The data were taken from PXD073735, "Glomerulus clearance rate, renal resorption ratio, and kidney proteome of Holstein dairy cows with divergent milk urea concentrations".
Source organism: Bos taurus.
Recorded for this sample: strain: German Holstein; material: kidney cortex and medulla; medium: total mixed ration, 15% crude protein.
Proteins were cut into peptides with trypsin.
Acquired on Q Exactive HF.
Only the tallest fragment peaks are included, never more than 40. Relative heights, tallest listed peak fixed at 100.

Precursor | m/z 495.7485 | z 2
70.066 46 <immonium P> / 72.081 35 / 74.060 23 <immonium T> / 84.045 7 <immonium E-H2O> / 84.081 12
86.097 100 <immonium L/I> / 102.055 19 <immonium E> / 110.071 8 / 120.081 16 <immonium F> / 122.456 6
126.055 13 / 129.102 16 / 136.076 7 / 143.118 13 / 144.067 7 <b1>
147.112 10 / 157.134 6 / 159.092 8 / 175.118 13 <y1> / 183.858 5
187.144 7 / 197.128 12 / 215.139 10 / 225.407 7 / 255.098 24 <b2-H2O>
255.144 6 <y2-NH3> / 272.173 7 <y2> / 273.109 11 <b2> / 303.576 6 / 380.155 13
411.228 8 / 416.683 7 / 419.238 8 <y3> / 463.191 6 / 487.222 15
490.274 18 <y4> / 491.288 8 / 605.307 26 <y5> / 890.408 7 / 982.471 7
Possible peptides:
#1 (+42.01)-TEIDAFPR (0.99)
Molecular formula: C44H67N11O15 | Mass error: +0.6 ppm | Intensity explained: 57% | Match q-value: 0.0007 | Protein: Caspase-6 (CASP6, Q3T0P5) | Position in protein: 20-27 | Stretches of unproven order: none